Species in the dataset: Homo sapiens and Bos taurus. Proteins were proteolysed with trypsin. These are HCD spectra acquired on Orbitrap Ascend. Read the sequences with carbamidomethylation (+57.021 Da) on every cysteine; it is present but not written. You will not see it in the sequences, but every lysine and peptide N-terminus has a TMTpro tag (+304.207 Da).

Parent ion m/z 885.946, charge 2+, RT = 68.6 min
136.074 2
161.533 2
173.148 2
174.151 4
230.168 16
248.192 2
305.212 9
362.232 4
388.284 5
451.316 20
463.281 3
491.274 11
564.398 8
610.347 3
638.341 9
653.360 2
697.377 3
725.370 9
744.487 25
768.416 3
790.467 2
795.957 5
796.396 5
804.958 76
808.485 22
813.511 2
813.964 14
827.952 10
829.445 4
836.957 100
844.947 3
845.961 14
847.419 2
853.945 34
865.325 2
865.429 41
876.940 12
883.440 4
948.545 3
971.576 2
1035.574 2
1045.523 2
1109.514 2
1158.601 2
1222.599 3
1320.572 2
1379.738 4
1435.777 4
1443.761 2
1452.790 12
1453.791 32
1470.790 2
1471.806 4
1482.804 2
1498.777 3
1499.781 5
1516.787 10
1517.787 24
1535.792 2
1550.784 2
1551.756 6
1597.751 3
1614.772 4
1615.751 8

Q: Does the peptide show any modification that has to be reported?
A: The answer is yes: phosphorylation on S6 and oxidation on M8.

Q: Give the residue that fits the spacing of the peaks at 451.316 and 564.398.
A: It works out to 113.082, which fits leucine or isoleucine (L/I) (residue mass 113.084).

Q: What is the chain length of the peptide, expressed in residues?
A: Its length is 10 residues.

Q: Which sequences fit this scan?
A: GEFSAS[+79.9663]PM[+15.9949]LK
Reliability: confident

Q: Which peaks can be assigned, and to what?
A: 305.212 cleaved tag | 362.232 b1 | 451.316 y1 | 463.281 a2 | 491.274 b2 | 564.398 y2 | 610.347 a3 | 638.341 b3 | 697.377 a4 | 725.370 b4 | 744.487 y4-CH4SO | 808.485 y4 | 836.957 precursor-H3PO4^2 | 853.945 precursor-CH4SO^2 | 865.429 b6-H3PO4 | 876.940 precursor-H2O^2 | 948.545 y6-H3PO4 | 1035.574 y7-H3PO4 | 1109.514 b8-H3PO4 | 1222.599 b9-H3PO4 | 1320.572 b9

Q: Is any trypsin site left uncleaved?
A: Zero missed sites.

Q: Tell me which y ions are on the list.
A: y1, y2 and y4.

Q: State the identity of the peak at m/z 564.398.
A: At m/z 564.398 the ion is y2, which denotes the last 2 residues (LK), charge 1+.

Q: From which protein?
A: Serine/arginine repetitive matrix protein 2 (SRRM2, Q9UQ35, Homo sapiens), residues 1119 to 1128.